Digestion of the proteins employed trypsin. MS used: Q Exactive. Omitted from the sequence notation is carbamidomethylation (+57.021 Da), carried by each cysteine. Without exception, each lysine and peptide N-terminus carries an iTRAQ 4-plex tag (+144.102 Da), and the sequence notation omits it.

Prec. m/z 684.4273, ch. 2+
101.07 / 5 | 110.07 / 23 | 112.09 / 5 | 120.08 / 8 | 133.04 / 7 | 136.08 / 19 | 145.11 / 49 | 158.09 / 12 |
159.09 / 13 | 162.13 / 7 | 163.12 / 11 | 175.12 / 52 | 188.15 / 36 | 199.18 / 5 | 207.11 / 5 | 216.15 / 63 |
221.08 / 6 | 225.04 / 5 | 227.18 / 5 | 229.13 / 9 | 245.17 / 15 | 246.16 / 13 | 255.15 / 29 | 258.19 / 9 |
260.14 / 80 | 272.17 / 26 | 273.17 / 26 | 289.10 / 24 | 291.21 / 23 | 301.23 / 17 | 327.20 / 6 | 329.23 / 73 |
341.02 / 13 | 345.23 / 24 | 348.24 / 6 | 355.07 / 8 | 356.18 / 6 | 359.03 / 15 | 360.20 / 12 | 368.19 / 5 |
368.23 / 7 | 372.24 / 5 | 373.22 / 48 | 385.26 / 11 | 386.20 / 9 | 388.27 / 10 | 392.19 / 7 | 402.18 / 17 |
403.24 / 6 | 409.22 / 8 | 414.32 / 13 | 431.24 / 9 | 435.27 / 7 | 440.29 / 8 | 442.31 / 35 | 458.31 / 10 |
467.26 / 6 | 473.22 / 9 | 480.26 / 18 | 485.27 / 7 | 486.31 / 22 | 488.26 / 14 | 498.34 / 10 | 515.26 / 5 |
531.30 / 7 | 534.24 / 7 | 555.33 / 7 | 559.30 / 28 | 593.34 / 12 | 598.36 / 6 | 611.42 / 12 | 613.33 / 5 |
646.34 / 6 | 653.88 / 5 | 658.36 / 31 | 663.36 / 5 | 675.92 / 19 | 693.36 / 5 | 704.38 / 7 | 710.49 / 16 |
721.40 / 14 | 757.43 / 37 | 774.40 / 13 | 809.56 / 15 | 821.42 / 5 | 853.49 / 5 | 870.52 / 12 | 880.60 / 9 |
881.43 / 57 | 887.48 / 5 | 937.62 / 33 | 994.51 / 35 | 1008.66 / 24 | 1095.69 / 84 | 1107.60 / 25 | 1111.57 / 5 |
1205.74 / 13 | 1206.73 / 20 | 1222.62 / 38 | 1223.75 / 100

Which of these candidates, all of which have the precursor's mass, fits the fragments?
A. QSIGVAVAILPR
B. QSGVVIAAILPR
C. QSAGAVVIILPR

Answer C: QSAGAVVIILPR.

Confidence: 0.99
What each peak is: 175.12 y1, 272.17 y2, 385.26 y3, 498.34 y4, 611.42 y5, 710.49 y6, 809.56 y7, 880.60 y8, 937.62 y9, 1008.66 y10, 1095.69 y11, 273.17 b1, 360.20 b2, 431.24 b3, 488.26 b4, 559.30 b5, 658.36 b6, 757.43 b7, 870.52 b8, 158.09 y1-NH3, 255.15 y2-NH3, 368.23 y3-NH3, 853.49 b8-NH3, 245.17 a1, 403.24 a3, 531.30 a5, 675.92 precursor-NH3++, 327.20 int GAVV, 101.07 Q immonium, 112.09 R-NH3 immonium, 145.11 tag ion